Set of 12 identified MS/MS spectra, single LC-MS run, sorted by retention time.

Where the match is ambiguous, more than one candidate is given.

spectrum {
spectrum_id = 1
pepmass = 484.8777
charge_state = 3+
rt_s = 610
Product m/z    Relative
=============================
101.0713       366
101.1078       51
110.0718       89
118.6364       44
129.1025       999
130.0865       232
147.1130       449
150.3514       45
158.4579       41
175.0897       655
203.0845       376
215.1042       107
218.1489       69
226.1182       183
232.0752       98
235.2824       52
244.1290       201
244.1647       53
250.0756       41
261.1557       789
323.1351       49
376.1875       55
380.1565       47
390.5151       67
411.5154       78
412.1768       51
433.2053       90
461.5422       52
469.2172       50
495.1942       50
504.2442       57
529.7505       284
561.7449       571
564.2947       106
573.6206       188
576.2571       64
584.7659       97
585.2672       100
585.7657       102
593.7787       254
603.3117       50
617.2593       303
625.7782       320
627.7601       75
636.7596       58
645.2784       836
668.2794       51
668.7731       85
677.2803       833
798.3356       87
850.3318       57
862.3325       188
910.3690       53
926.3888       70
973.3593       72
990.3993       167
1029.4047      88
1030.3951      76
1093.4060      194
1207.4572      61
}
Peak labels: 101.0713 immonium Q, 101.1078 immonium K, 129.1025 y1-18, 130.0865 y1-17, 147.1130 y1, 175.0897 a2, 203.0845 b2, 232.0752 CQ internal, 244.1290 y2-17, 261.1557 y2, 376.1875 y3, 433.2053 y4, 504.2442 y5, 529.7505 y10-64^2+, 561.7449 y10^2+, 593.7787 y11-64^2+, 617.2593 y11-17^2+, 625.7782 y11^2+, 645.2784 y12-64^2+, 668.2794 y12-18^2+, 668.7731 y12-17^2+, 677.2803 y12^2+
Proposed sequence: VCQGEREM(+15.99)AGDNK
Match probability: 0.99
PTMs: oxidation on M8
Precursor error: -1.4 ppm
Intensity explained: 72%
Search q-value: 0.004

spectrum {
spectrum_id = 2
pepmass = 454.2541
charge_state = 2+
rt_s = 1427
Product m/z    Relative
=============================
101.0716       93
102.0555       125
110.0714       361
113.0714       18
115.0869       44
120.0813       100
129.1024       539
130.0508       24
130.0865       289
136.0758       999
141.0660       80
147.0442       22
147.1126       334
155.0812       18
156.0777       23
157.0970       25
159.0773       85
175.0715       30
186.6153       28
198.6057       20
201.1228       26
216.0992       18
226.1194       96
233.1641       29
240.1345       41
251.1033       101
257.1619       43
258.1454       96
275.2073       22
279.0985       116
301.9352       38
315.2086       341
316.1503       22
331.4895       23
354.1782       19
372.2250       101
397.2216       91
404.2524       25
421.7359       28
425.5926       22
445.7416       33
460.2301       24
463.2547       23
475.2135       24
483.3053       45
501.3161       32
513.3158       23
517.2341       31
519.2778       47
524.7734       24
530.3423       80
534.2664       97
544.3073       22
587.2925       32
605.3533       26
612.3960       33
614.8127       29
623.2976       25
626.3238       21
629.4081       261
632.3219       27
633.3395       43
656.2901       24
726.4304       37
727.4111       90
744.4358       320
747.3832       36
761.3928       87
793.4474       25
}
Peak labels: 101.0716 immonium Q, 129.1024 y1-18, 130.0865 y1-17, 136.0758 immonium Y, 147.1126 y1, 251.1033 a2, 257.1619 y4-17^2+, 258.1454 y2-17, 279.0985 b2, 315.2086 y5^2+, 445.7416 precursor-17^2+, 483.3053 VRVQ internal, 513.3158 y4-17, 530.3423 y4, 534.2664 b4, 629.4081 y5, 633.3395 b5, 726.4304 y6-18, 727.4111 y6-17, 744.4358 y6, 761.3928 b6
Proposed sequence: YDVRVQK
Match probability: 0.99
PTMs: none
Precursor error: +1.5 ppm
Intensity explained: 66%
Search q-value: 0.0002

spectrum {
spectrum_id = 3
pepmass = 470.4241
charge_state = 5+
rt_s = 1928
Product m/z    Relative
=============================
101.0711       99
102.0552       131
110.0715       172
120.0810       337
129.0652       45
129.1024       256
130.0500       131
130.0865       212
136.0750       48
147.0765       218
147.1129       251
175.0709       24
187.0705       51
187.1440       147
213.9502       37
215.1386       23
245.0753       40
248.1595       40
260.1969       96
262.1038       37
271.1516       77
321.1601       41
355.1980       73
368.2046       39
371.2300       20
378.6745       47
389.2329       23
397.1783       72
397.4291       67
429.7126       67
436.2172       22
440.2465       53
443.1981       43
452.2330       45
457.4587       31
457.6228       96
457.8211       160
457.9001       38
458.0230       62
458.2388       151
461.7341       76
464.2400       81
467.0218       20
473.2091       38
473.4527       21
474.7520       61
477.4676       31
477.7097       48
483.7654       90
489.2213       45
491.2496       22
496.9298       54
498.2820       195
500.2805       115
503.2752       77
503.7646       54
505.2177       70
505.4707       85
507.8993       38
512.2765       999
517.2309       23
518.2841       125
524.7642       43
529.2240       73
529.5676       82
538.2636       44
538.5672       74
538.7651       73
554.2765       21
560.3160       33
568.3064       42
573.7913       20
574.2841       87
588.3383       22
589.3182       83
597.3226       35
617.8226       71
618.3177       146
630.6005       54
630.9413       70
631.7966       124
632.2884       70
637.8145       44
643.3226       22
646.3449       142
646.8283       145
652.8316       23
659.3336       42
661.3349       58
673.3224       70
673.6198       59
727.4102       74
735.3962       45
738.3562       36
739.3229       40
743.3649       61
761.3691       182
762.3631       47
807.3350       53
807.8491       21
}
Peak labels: 101.0711 immonium Q, 102.0552 immonium E, 110.0715 immonium H, 120.0810 immonium F, 129.1024 y1-18, 130.0865 y1-17, 147.1129 y1, 260.1969 y2, 321.1601 b5^2+, 368.2046 y6^2+, 378.6745 b6^2+, 443.1981 b7^2+, 457.6228 precursor-64^5+, 457.8211 precursor-64^5+ isotope, 458.0230 precursor-64^5+ 2nd isotope, 467.0218 precursor-17^5+, 512.2765 b4, 538.5672 b14^3+, 588.3383 y5, 630.6005 b16^3+, 735.3962 y6, 739.3229 b6-17, 807.3350 b14^2+
Proposed sequence: HRAFEDEM(+15.99)SGRSGHFEQAIK
Match probability: 0.90
PTMs: oxidation on M8
Precursor error: +3.3 ppm
Intensity explained: 40%
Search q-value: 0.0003
Apparently also in the isolation window: RNPANRLGSGPDGAEEIK (4+), giving 271.1516 b2, 518.2841 y4, 589.3182 y5, 646.3449 y6, 761.3691 y7

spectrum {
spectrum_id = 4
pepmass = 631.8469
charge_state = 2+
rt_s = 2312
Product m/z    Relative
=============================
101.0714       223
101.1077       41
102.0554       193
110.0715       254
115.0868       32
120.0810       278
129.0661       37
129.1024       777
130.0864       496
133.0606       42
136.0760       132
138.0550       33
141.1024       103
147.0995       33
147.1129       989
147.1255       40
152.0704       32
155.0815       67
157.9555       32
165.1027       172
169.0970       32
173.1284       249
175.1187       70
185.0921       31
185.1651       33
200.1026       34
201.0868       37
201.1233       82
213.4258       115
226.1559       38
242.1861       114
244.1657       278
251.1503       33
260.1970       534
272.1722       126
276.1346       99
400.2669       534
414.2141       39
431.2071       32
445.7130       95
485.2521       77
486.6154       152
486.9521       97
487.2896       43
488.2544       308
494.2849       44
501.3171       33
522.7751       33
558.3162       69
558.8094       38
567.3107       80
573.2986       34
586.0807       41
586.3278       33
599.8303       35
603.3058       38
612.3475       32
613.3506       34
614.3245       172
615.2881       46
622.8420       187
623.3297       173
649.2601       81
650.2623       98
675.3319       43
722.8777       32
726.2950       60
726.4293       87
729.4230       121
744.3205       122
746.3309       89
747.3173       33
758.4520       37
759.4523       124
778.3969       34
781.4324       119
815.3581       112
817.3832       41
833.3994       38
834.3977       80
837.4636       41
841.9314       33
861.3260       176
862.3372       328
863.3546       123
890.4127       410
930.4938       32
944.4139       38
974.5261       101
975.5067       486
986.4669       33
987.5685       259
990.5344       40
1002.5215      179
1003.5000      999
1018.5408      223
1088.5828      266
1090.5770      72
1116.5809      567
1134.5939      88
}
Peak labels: 101.0714 immonium Q, 101.1077 immonium K, 102.0554 immonium E, 120.0810 immonium F, 129.1024 y1-18, 130.0864 y1-17, 147.1129 y1, 242.1861 y2-18, 260.1970 y2, 276.1346 b2, 414.2141 GREA internal, 445.7130 b9^2+, 494.2849 y10^2+, 558.3162 y11^2+, 622.8420 precursor-18^2+, 623.3297 precursor-17^2+, 675.3319 b6, 833.3994 b8, 890.4127 b9, 975.5067 a10, 986.4669 b10-17, 987.5685 y10, 1003.5000 b10, 1088.5828 a11, 1116.5809 b11
Proposed sequence: FQGGREASGILK
Match probability: 0.99
PTMs: none
Precursor error: +1.1 ppm
Intensity explained: 52%
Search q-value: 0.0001
Apparently also in the isolation window: EEREAEAQAAM(+15.99)EANSEGSLTRPK (4+), giving 244.1657 y2, 400.2669 y3, 501.3171 y4, 744.3205 b6, 758.4520 y7, 815.3581 b7, 974.5261 y9

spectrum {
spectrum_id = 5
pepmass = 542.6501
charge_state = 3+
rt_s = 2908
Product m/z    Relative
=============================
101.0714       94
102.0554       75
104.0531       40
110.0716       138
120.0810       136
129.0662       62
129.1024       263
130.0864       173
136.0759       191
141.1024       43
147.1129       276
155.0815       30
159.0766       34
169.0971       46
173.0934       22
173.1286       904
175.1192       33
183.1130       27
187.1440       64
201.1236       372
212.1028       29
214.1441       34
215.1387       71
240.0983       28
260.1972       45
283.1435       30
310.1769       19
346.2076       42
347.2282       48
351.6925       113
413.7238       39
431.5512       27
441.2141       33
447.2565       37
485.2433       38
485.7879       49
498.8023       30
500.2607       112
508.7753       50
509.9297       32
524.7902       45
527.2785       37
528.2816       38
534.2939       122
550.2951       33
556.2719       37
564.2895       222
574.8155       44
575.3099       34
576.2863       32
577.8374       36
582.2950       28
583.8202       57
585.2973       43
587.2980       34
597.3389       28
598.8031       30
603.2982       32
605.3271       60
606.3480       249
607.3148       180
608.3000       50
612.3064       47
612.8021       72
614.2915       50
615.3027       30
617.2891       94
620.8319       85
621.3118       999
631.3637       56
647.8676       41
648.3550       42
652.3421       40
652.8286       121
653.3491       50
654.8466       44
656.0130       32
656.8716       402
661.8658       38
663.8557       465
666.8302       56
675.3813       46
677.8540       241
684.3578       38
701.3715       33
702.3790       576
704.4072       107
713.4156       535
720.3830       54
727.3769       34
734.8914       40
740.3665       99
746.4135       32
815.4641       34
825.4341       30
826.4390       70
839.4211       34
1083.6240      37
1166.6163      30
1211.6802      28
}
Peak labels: 110.0716 immonium H, 129.1024 y1-18, 130.0864 y1-17, 147.1129 y1, 173.1286 a2, 183.1130 b2-18, 201.1236 b2, 215.1387 y4-17^2+, 260.1972 y2, 347.2282 y3, 498.8023 y9^2+, 577.8374 y11^2+, 597.3389 y12-18^2+, 606.3480 y12^2+, 647.8676 y13-18^2+, 648.3550 y13-17^2+, 656.8716 y13^2+, 704.4072 y14-18^2+, 713.4156 y14^2+, 1083.6240 y10, 1211.6802 y12
Proposed sequence: TVLTGASGHLRSVSIK
Match probability: 0.99
PTMs: none
Precursor error: +1.5 ppm
Intensity explained: 38%
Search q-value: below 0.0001

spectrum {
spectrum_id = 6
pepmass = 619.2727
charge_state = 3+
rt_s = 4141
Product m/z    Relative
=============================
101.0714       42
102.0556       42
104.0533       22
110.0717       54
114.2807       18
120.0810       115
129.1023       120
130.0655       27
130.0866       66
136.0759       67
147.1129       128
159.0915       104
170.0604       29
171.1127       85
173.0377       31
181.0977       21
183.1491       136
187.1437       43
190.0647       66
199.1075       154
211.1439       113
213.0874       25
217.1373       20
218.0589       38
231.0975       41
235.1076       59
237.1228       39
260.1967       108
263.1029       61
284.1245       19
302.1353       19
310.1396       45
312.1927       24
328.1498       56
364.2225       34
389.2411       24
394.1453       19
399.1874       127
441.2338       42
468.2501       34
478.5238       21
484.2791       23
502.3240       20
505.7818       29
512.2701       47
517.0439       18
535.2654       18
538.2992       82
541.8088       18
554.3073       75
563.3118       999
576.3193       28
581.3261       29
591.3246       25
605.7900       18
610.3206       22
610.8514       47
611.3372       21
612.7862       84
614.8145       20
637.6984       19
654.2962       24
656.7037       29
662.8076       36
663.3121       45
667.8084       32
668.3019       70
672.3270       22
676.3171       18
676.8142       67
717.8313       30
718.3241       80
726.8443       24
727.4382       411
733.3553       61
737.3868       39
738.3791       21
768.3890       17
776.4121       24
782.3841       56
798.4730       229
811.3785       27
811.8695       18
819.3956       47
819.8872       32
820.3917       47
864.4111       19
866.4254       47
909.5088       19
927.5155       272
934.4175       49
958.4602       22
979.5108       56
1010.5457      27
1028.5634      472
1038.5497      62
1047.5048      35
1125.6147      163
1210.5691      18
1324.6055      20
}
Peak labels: 101.0714 immonium Q, 102.0556 immonium E, 110.0717 immonium H, 120.0810 immonium F, 129.1023 y1-18, 130.0655 y2-17^2+, 130.0866 y1-17, 136.0759 immonium Y, 147.1129 y1, 159.0915 immonium W, 190.0647 a2, 218.0589 b2, 328.1498 y5-17^2+, 535.2654 y4, 605.7900 y9^2+, 654.2962 y10-17^2+, 662.8076 y10^2+, 663.3121 y10^2+ isotope, 672.3270 y5, 717.8313 y11-18^2+, 718.3241 y11-17^2+, 726.8443 y11^2+, 811.3785 y12-17^2+, 819.3956 y6, 819.8872 y12^2+, 820.3917 y12^2+ isotope, 934.4175 y7, 1047.5048 y8, 1210.5691 y9, 1324.6055 y10
Proposed sequence: NCWQNYLDFHRCEK
Match probability: 0.99
PTMs: none
Precursor error: +1.8 ppm
Intensity explained: 22%
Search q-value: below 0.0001

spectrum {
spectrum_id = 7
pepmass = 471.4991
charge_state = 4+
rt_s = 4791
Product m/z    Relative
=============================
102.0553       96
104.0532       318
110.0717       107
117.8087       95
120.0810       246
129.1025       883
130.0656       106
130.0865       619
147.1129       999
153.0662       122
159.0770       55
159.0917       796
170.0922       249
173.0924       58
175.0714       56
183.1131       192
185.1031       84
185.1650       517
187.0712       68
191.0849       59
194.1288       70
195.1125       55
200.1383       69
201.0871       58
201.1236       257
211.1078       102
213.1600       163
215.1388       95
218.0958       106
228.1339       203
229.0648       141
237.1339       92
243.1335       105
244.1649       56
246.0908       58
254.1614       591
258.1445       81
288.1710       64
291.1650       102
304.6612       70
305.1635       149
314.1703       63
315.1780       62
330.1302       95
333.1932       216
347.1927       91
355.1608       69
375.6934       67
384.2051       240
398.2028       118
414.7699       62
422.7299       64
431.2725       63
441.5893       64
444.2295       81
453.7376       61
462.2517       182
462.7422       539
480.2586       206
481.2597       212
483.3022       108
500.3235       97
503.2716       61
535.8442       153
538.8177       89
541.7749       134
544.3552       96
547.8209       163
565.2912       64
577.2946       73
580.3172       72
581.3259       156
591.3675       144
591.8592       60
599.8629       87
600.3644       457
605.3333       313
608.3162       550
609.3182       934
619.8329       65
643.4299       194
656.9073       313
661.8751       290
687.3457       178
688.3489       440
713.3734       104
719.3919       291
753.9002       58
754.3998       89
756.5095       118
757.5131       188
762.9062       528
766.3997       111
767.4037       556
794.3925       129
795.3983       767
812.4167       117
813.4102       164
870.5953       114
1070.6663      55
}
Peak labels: 102.0553 immonium E, 104.0532 immonium M, 110.0717 immonium H, 129.1025 y1-18, 130.0656 y2-17^2+, 130.0865 y1-17, 147.1129 y1, 200.1383 a2, 211.1078 b2-17, 228.1339 b2, 258.1445 y2-18, 314.1703 LAE internal, 347.1927 y3, 414.7699 y7^2+, 441.5893 y11^3+, 483.3022 y8^2+, 538.8177 y9-18^2+, 547.8209 y9^2+, 605.3333 y10^2+, 661.8751 y11^2+, 719.3919 y12^2+, 753.9002 y13-18^2+, 754.3998 y13-17^2+, 762.9062 y13^2+
Proposed sequence: LNMSDLDEHVRLLAEK
Match probability: 0.99
PTMs: none
Precursor error: +2.9 ppm
Intensity explained: 29%
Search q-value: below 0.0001
Apparently also in the isolation window: VLEAELLVLRQK (3+), giving 213.1600 b2, 431.2725 y3, 544.3552 y4, 643.4299 y5, 756.5095 y6

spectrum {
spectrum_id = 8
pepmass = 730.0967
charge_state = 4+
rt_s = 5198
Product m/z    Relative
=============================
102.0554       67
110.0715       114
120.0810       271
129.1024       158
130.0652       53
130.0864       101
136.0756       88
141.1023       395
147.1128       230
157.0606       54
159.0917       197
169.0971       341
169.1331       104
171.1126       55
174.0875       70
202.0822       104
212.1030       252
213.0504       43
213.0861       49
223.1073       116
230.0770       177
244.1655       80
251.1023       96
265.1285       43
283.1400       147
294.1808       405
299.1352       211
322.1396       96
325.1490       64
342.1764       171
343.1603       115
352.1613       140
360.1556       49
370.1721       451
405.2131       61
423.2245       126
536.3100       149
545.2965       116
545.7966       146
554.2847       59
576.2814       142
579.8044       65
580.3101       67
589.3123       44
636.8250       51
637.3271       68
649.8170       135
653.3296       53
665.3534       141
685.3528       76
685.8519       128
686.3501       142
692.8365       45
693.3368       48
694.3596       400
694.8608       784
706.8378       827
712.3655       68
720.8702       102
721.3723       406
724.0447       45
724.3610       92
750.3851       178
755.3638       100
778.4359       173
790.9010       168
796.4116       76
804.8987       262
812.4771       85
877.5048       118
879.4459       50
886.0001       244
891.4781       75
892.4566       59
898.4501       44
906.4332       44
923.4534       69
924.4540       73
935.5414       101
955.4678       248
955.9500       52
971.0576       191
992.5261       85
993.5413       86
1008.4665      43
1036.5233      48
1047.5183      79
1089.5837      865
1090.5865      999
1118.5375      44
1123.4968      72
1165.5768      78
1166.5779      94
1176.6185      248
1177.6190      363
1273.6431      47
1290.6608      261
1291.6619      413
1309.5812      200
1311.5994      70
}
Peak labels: 102.0554 immonium E, 120.0810 immonium F, 129.1024 y1-18, 130.0864 y1-17, 136.0756 immonium Y, 147.1128 y1, 159.0917 immonium W, 244.1655 y2, 576.2814 b10^2+, 649.8170 b11^2+, 653.3296 y5, 706.8378 b12^2+, 750.3851 y6, 755.3638 b13^2+, 804.8987 b14^2+, 1008.4665 y8, 1123.4968 y9, 1309.5812 y10
Proposed sequence: YRTRTSQGNSFNPVWDEEPFDFPK
Match probability: 0.90
PTMs: none
Precursor error: +3.8 ppm
Intensity explained: 20%
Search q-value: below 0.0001

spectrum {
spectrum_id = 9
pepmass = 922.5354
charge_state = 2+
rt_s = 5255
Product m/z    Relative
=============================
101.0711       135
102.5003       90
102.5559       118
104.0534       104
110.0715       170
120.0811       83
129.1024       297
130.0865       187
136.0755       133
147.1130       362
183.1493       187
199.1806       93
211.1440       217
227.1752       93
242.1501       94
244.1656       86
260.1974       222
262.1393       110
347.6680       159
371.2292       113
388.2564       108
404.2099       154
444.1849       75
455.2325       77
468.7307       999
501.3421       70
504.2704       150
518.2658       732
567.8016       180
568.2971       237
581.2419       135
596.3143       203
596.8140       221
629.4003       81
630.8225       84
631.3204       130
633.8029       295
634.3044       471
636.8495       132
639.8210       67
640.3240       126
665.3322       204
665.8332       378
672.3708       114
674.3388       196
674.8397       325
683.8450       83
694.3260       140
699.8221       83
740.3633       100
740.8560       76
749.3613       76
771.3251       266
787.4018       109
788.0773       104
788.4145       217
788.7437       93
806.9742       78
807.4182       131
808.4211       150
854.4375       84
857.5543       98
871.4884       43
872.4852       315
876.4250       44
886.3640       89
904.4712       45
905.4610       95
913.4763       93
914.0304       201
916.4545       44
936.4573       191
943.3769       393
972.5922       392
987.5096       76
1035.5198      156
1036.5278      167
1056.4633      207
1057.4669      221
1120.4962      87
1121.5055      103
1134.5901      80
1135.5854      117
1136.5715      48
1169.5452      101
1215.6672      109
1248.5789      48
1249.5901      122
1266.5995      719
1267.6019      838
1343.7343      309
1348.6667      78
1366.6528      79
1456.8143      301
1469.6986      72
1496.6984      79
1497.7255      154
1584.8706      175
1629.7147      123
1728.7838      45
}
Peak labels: 101.0711 immonium Q, 129.1024 y1-18, 130.0865 y1-17, 136.0755 immonium Y, 147.1130 y1, 199.1806 a2, 227.1752 b2, 242.1501 GAL internal, 260.1974 y2, 371.2292 y3-17, 388.2564 y3, 501.3421 y4, 629.4003 y6, 636.8495 b11^2+, 672.3708 b12^2+, 857.5543 b7, 872.4852 y8, 914.0304 precursor-17^2+, 972.5922 b8, 987.5096 y9, 1215.6672 b10, 1343.7343 b12, 1456.8143 b13, 1584.8706 b14
Proposed sequence: LLLYRVVDNEGALQLK
Match probability: 0.99
PTMs: none
Precursor error: -0.3 ppm
Intensity explained: 24%
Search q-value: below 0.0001
Apparently also in the isolation window: DGRDHIIEVVGSSMPLIGDHQDEDK (3+), giving 262.1393 y2, 444.1849 b4, 581.2419 b5, 694.3260 b6, 771.3251 y6, 936.4573 b8, 943.3769 y8, 1035.5198 b9, 1056.4633 y9, 1134.5901 b10, 1169.5452 y10, 1266.5995 y11

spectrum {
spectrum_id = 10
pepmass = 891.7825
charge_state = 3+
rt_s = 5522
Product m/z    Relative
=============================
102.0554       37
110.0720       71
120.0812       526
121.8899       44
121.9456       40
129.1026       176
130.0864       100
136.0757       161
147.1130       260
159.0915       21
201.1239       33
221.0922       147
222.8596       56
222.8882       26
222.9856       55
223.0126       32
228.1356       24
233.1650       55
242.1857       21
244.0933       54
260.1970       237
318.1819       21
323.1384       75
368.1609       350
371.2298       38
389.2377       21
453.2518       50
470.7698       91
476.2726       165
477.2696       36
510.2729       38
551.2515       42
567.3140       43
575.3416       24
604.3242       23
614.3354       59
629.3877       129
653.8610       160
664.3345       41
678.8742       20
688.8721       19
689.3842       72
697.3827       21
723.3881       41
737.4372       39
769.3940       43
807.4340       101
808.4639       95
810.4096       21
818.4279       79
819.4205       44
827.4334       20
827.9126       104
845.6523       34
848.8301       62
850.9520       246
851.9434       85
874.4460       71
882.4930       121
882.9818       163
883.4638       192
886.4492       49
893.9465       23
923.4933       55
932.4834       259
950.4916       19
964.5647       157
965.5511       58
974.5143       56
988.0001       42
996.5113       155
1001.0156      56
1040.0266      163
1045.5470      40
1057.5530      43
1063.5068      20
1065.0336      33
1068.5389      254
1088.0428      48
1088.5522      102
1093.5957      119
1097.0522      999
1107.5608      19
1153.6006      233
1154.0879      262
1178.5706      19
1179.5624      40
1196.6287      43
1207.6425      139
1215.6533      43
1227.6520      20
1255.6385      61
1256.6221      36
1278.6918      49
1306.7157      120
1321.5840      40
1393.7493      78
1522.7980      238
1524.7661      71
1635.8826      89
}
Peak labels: 102.0554 immonium E, 120.0812 immonium F, 136.0757 immonium Y, 201.1239 SL internal, 221.0922 b2, 228.1356 LGG internal, 318.1819 GFL internal, 368.1609 b3, 470.7698 y8^2+, 629.3877 y5, 769.3940 y22^3+, 807.4340 y15^2+, 850.9520 y16^2+, 932.4834 y17^2+, 988.0001 y18-17^2+, 996.5113 y18^2+, 1040.0266 y19^2+, 1068.5389 y20^2+, 1088.0428 y21-18^2+, 1088.5522 y21-18^2+ isotope, 1097.0522 y21^2+, 1153.6006 y22^2+, 1255.6385 y24^2+
Proposed sequence: YGFLGGSQYSGSLESSIPVDVARQR
Match probability: 0.99
PTMs: none
Precursor error: +2.3 ppm
Intensity explained: 44%
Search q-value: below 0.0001

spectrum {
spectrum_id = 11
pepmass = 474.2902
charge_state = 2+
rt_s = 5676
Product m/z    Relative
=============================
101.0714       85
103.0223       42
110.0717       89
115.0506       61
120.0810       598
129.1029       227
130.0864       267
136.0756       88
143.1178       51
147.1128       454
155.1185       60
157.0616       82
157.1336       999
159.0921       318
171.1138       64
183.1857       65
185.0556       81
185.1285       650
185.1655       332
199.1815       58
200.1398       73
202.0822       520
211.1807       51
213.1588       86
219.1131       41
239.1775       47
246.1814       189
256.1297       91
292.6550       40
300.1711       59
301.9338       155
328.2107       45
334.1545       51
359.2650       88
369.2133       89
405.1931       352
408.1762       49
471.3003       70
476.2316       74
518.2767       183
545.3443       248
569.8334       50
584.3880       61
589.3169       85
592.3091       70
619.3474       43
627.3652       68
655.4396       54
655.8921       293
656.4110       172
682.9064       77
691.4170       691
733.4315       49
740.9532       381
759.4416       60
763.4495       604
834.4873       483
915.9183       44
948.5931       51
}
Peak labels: 120.0810 immonium F, 129.1029 y1-18, 130.0864 y1-17, 147.1128 y1, 157.1336 a2, 159.0921 immonium W, 185.1285 b2, 185.1655 LV-28 internal, 213.1588 LV internal, 219.1131 AF internal, 246.1814 y2, 300.1711 WL internal, 334.1545 FW internal, 359.2650 y3, 405.1931 AFW internal, 476.2316 AAFW internal, 518.2767 AFWL internal, 545.3443 y4, 589.3169 b5, 763.4495 y6, 834.4873 y7
Proposed sequence: LAAFWLVK
Match probability: 0.99
PTMs: none
Precursor error: +1.9 ppm
Intensity explained: 60%
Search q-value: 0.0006

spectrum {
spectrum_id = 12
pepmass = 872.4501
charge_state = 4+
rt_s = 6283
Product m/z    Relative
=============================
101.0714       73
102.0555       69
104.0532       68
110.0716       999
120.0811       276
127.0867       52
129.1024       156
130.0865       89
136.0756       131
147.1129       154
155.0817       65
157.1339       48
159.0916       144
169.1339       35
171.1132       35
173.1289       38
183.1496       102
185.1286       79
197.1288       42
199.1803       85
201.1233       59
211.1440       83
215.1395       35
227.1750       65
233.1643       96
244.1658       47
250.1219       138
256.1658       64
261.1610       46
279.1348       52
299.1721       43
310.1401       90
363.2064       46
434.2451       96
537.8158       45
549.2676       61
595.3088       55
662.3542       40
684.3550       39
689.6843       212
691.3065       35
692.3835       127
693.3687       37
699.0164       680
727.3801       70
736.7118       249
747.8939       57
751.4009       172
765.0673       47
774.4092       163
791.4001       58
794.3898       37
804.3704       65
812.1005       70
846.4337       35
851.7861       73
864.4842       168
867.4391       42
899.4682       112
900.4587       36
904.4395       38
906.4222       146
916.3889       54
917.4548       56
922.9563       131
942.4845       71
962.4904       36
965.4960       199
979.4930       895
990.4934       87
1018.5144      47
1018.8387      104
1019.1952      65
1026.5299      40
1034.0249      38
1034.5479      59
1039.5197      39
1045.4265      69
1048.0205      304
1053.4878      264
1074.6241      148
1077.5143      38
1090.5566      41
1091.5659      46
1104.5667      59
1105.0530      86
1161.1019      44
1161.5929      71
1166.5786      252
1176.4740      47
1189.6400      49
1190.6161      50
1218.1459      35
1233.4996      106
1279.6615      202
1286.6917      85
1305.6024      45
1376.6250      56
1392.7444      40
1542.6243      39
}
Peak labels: 101.0714 immonium Q, 102.0555 immonium E, 110.0716 immonium H, 120.0811 immonium F, 129.1024 y1-18, 130.0865 y1-17, 147.1129 y1, 157.1339 AI-28 internal, 171.1132 LG internal, 185.1286 AI internal, 199.1803 II-28 internal, 227.1750 II internal, 233.1643 a2, 250.1219 y2, 261.1610 b2, 363.2064 y3, 434.2451 y4, 549.2676 y5, 662.3542 y6, 699.0164 b19^3+, 736.7118 b20^3+, 774.4092 b21^3+, 791.4001 y7, 812.1005 b22^3+, 899.4682 b24^3+, 906.4222 y8, 922.9563 b17^2+, 942.4845 b25^3+, 979.4930 b18^2+, 1018.5144 b27^3+, 1039.5197 b19-17^2+, 1048.0205 b19^2+, 1053.4878 y9, 1104.5667 b20^2+, 1161.1019 b21^2+, 1166.5786 y10, 1279.6615 y11, 1392.7444 y12
Proposed sequence: LFADAEEEQRRLGANSGLHIIIFDEIDAICK
Match probability: 0.99
PTMs: none
Precursor error: +2.9 ppm
Intensity explained: 60%
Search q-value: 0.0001

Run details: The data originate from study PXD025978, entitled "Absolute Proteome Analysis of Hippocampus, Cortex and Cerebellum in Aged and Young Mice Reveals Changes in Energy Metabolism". Material from Mus musculus was analysed. Sample details: strain: C57BL/10J; extract: SDS lysate, MED FASP LysC and trypsin digest. Proteins were proteolysed with trypsin. Mass spectrometer Q Exactive HF, fragmentation HCD.